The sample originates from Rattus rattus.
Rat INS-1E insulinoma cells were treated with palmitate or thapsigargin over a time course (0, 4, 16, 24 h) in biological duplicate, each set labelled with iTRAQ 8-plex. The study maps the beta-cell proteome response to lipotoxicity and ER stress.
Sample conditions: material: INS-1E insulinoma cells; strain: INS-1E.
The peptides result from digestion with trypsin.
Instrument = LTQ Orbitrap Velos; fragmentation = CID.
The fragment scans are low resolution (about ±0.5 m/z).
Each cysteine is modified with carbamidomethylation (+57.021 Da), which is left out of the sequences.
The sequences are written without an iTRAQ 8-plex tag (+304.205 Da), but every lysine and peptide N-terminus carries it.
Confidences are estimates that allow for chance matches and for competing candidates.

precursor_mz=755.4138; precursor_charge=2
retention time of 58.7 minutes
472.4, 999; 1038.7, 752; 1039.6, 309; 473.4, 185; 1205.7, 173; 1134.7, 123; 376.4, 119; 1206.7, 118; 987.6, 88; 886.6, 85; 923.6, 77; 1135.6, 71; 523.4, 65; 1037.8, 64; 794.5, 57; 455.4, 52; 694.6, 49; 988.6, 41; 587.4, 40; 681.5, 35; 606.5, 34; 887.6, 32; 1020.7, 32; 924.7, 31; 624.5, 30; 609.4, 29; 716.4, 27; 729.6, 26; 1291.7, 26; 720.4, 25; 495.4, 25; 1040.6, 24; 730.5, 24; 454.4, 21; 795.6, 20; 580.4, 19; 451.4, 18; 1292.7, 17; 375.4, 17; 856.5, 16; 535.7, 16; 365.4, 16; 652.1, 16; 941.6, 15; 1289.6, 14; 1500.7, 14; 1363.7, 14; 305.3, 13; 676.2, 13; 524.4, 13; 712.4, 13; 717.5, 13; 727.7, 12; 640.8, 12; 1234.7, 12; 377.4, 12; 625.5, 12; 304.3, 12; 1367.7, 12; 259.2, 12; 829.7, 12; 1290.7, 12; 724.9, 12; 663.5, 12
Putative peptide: AFTGIEDPVTR
Match confidence: 0.99
Formula: C60[13C]7H108N17[15N]O21
Calculated mass: 1508.8142 Da
Cleavages seen: 8 of 10
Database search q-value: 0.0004
From protein: Envoplakin (Evpl, A6HKV2)
Identified fragments:
472.4	y(4)
1038.7	b(7)
1039.6	b(7) isotope
473.4	y(4) isotope
1134.7	y(10)
376.4	b(1)
987.6	y(9)
886.6	y(8)
923.6	b(6)
523.4	b(2)
794.5	b(5)
455.4	y(4)-NH3
988.6	y(9) isotope
587.4	y(5)
681.5	b(4)
606.5	b(3)-H2O
887.6	y(8) isotope
1020.7	b(7)-H2O
924.7	b(6) isotope
624.5	b(3)
716.4	y(6)
495.4	a(2)
454.4	y(4)-H2O
795.6	b(5) isotope
524.4	b(2) isotope
717.5	y(6) isotope
1234.7	b(9)
377.4	b(1) isotope
625.5	b(3) isotope